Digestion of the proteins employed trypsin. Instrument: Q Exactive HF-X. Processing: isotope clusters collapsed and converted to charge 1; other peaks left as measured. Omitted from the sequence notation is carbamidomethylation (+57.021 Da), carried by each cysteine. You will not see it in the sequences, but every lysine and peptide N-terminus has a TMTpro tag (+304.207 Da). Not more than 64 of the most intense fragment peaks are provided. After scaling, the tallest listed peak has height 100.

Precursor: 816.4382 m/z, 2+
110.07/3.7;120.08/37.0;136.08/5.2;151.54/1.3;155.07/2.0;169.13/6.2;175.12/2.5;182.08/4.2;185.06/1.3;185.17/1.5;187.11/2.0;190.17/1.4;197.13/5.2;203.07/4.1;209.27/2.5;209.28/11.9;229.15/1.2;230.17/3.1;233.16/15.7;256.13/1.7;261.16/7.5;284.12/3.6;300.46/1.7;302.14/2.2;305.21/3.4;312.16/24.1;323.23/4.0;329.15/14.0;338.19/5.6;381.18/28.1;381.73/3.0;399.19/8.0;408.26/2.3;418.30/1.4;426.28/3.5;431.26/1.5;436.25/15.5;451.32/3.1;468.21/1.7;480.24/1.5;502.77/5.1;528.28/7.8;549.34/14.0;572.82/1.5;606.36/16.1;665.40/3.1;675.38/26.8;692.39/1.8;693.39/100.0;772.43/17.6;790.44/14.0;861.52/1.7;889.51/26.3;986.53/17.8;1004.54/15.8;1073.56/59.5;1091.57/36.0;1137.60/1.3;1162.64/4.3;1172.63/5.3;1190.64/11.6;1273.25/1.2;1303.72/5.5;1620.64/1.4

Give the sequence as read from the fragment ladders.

The precursor ion at m/z 816.4382 carries charge 2+, so its neutral mass is 1630.862 Da.

b-ion ladder, read starting at the N-terminus, from a single proton (1.007):
b1 436.25: +435.24 = M with the terminal +304.21
b2 549.34: +113.09 = L/I
b3 606.36: +57.02 = G
b4 693.39: +87.03 = S
b5 790.44: +97.05 = P
b6 889.51: +99.07 = V
b7 1004.54: +115.03 = D
b8 1091.57: +87.03 = S
b9 1190.64: +99.07 = V
b10 1303.72: +113.08 = L/I
Gap from the last b ion to MH+ - H2O: 310.14 = maybe F + Y; order not shown

Together the steps give MLGSPVDSVL<310.14>, with each open stretch written as its mass. Read L as L or I.

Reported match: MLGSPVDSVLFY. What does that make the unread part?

FY weighs 310.132, for the gap of 310.14.
Whole peptide: calculated 1630.860 Da, measured 1630.862.

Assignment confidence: firm
Marked peaks: 120.08 = imm. F | 136.08 = imm. Y | 169.13 = int(PV-28) | 182.08 = y1 | 185.06 = int(DS-18) | 187.11 = int(SV) | 197.13 = int(PV) | 203.07 = int(DS) | 233.16 = int(LF-28) | 261.16 = int(LF) | 284.12 = int(VDS-18) | 302.14 = int(VDS) | 305.21 = whole tag | 312.16 = int(PVD) | 329.15 = y2 | 399.19 = int(SPVD) | 408.26 = a1 | 436.25 = b1 | 549.34 = b2 | 606.36 = b3 | 665.40 = a4 | 675.38 = b4-18 | 693.39 = b4 | 772.43 = b5-18 | 790.44 = b5 | 861.52 = a6 | 889.51 = b6 | 986.53 = b7-18 | 1004.54 = b7 | 1073.56 = b8-18 | 1091.57 = b8 | 1162.64 = a9 | 1172.63 = b9-18 | 1190.64 = b9 | 1303.72 = b10